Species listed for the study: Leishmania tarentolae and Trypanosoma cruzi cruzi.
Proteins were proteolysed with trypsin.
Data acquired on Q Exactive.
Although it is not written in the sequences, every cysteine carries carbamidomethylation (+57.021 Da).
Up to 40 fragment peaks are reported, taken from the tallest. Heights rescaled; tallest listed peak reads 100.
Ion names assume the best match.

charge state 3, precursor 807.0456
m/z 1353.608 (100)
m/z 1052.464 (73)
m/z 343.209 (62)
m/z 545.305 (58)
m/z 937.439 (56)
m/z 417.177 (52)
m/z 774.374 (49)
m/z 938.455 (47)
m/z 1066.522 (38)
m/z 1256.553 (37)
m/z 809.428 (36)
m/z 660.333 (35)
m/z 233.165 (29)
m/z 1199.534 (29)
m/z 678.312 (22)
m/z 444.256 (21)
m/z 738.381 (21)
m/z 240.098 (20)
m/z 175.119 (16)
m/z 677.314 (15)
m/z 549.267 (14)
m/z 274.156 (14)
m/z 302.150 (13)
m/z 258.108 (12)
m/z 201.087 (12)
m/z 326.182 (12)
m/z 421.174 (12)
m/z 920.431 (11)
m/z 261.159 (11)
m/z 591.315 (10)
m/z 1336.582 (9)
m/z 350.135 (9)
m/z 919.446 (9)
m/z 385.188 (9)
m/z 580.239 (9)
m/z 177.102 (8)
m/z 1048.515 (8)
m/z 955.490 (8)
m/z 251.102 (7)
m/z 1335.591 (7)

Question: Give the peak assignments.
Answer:
* 175.119 = y1 +R
* 343.209 = y3 +PA
* 444.256 = y4 +T
* 545.305 = y5 +T
* 660.333 = y6 +D
* 774.374 = y7 +N
* 937.439 = y8 +Y
* 1052.464 = y9 +D
* 1199.534 = y10 +F
* 1256.553 = y11 +G
* 1353.608 = y12 +P
* 677.314 = y12++
* 261.159 = b2 +FL
* 591.315 = b5 +KSD
* 738.381 = b6 +F
* 809.428 = b7 +A
* 938.455 = b8 +E
* 1066.522 = b9 +Q
* 326.182 = y3-NH3
* 1335.591 = y12-H2O
* 1336.582 = y12-NH3
* 1048.515 = b9-H2O
* 233.165 = a2
* 201.087 = AE internal
* 240.098 = EQ-H2O internal
* 258.108 = EQ internal
* 302.150 = PGF internal
* 350.135 = SDF internal
* 417.177 = PGFD internal
* 421.174 = SDFA internal
* 580.239 = PGFDY internal

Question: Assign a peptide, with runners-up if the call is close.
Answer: FLKSDFAEQPGFDYNDTTPAR 99%

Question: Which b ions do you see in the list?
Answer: b2, b5, b6, b7, b8 and b9.